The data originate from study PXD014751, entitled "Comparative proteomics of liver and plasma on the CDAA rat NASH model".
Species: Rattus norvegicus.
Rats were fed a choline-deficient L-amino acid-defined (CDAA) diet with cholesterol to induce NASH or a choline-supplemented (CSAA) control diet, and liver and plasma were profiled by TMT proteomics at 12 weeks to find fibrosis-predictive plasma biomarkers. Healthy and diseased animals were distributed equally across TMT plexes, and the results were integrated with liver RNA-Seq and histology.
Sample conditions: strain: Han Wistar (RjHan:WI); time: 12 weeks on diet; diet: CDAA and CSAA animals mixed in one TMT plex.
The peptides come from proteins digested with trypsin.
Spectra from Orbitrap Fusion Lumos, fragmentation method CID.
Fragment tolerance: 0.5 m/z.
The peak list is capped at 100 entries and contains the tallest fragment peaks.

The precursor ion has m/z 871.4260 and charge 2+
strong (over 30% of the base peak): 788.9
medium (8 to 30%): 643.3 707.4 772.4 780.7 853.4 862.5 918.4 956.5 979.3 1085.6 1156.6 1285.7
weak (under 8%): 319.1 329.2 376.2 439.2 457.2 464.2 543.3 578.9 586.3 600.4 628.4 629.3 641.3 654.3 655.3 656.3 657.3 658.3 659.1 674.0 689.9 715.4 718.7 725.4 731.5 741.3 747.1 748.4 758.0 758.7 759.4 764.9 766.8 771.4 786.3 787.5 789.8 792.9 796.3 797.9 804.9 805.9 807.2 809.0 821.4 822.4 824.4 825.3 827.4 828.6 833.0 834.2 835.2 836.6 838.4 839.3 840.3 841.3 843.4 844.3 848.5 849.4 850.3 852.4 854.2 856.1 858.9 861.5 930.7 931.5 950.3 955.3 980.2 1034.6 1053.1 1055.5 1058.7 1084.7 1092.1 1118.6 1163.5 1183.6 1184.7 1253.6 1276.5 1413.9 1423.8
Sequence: (+229.16)-ELQDQLEAEQYF [90%]
Modifications: a TMT 6/10/11-plex tag on the N-terminus; Formula: C75[13C]4H117N16[15N]O27; Precursor mass error: -2.0 ppm; Intensity explained: 15%; Cleavages seen: 8 of 11; Termini: one end was not made by the enzyme; Residues whose order the peaks leave open: E1-Q3, Y11-F12
Peak assignments:
y2: 329.2
y3-H2O: 439.2
y3: 457.2
y4: 586.3
b3: 600.4
y5: 657.3
b4: 715.4
y6: 786.3
b5: 843.4
b5 iso1: 844.3
prec-H2O^2: 862.5
b6: 956.5
b7: 1085.6
b8: 1156.6
b9: 1285.7